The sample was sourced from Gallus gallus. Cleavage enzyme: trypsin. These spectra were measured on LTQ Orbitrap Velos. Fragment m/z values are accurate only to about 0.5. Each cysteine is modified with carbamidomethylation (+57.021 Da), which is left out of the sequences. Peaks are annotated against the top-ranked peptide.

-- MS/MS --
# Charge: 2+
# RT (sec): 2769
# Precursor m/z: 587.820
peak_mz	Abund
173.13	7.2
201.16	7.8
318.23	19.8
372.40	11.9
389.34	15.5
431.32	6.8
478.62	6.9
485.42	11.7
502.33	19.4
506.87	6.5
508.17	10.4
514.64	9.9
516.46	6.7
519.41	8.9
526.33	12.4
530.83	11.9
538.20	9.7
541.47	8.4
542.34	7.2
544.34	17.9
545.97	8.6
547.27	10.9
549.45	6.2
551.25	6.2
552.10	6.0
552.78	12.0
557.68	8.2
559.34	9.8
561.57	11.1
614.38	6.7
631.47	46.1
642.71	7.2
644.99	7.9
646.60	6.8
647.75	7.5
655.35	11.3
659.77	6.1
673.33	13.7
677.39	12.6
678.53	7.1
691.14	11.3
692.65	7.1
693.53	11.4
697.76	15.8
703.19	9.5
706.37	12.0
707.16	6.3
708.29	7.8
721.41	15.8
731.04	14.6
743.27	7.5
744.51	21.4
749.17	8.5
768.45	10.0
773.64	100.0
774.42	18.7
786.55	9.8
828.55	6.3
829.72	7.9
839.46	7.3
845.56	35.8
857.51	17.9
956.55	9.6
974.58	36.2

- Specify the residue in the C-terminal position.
  Lysine, written K.

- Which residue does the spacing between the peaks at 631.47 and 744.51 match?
  Gap: 113.04 | Match: leucine or isoleucine (L/I) | Residue mass: 113.08

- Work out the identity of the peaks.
  318.23	y3 +GNK
389.34	y4 +A
502.33	y5 +L
631.47	y6 +E
744.51	y7 +L
845.56	y8 +T
974.58	y9 +E
201.16	b2 +SL
431.32	b4 +ET
544.34	b5 +L
673.33	b6 +E
786.55	b7 +L
857.51	b8 +A
614.38	y6-NH3
828.55	y8-NH3
956.55	y9-H2O
526.33	b5-H2O
655.35	b6-H2O
768.45	b7-H2O
839.46	b8-H2O
173.13	a2

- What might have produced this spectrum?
  SLETLELAGNK [99%]

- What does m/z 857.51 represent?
  That's b8 at m/z 857.51, in other words the first 8 residues (SLETLELA), charge 1+.

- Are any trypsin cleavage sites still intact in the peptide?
  None were missed.

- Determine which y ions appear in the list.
  y3, y4, y5, y6, y7, y8 and y9.